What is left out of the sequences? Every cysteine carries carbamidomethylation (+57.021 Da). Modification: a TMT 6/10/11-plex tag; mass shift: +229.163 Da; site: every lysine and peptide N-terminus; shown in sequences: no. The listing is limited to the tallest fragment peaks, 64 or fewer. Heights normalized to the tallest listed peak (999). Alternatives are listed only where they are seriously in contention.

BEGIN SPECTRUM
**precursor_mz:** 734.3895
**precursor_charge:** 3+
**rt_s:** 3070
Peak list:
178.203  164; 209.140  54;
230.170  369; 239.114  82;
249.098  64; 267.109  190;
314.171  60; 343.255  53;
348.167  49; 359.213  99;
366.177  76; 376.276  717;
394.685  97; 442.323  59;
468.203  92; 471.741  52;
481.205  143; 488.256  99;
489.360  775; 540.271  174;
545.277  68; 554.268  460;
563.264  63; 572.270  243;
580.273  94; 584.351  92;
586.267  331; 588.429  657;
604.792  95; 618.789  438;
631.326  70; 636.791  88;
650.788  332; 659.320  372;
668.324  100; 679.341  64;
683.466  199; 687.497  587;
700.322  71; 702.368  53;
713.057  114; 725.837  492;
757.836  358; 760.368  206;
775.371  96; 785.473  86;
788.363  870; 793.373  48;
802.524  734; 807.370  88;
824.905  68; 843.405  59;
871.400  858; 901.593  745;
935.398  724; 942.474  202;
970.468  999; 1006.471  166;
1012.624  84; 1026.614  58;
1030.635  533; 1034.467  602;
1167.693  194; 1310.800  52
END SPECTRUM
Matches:
* EEGNEM[Oxidation]VHEVDVVIK | almost certain, 99%
Mods: oxidation on M6
Elemental formula: C89[13C]8H159N21[15N]2O32S
Monoisotopic mass: 2200.1451 Da
Intensity explained: 77%
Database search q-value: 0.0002
Protein match: Coagulation factor X (F10, O88947)
Position in protein: 293-307
Protein's organism: Mus musculus
Measured neutral mass: 2200.147 Da
Order not fixed by the main ion series: none
Peak identities: 970.468 (b7-CH4SO), 788.363 (b5), 871.400 (b6-CH4SO), 489.360 (y2), 901.593 (y6), 802.524 (y5), 935.398 (b6), 376.276 (y1), 588.429 (y3), 1034.467 (b7), 687.497 (y4), 1030.635 (y7), 659.320 (b4), 230.170 (tag ion), 757.836 (b11²⁺), 650.788 (b9²⁺), 586.267 (b8²⁺), 760.368 (a5), 1167.693 (y8), 267.109 (internal HE), 1006.471 (a7), 481.205 (internal HEVD), 713.057 (p-CH4SO³⁺), 488.256 (b2), 359.213 (b1), 584.351 (y8²⁺), 807.370 (b12²⁺), 1012.624 (y7-H2O), 239.114 (internal HE-CO), 366.177 (internal VHE), 700.322 (b10²⁺), 631.326 (a4), 545.277 (b3), 249.098 (internal HE-H2O), 314.171 (internal VDV), 348.167 (internal VHE-H2O)

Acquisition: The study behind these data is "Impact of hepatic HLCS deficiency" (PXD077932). The sample was obtained from Mus musculus. Protein cleavage by trypsin. The mass spectrometer used was Orbitrap Fusion Lumos, with HCD as the fragmentation method.